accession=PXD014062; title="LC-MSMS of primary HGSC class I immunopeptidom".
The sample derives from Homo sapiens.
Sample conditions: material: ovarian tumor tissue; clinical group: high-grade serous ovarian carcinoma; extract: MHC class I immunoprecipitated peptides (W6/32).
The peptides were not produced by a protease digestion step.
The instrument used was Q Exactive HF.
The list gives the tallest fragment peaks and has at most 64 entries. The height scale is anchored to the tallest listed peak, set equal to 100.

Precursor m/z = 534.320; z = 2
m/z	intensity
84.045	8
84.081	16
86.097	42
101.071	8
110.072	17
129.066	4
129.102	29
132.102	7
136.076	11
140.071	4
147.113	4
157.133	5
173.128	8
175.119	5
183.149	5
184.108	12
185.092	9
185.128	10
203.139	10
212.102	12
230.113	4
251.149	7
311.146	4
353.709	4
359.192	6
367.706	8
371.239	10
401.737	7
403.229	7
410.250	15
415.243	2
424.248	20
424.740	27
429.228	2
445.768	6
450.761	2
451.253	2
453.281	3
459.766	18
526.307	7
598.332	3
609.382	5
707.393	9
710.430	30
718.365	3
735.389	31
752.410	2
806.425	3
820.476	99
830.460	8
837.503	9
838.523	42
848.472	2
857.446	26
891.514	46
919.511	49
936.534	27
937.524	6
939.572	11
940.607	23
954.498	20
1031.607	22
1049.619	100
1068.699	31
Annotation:
y1+ +L: 132.10
y2+ +A: 203.14
y4+ +HL: 453.28
y5+ +R: 609.38
y6+ +T: 710.43
y7+ +K: 838.52
y8+ +T: 939.57
b2+ +QT: 230.11
b6+: 752.41
b8+ +LA: 936.53
y2-H2O+: 185.13
b2-H2O+: 212.10
b5-NH3+: 598.33
b6-NH3+: 735.39
b6-H2O++: 367.71
b7-NH3+: 848.47
b7-H2O++: 424.25
b7-NH3++: 424.74
b8-NH3+: 919.51
b8-H2O++: 459.77
a1+: 101.07
Imm-Q-NH3: 84.05
Imm-K-NH3: 84.08
Imm-L/I: 86.10
Imm-H: 110.07
Match: QTKTRHLAL (confidence 0.99)
PTMs: none; Chemical formula: C46H82N16O13; Bond coverage: 8 of 8; Protein's organism: Homo sapiens; Precursor neutral mass: 1066.625 Da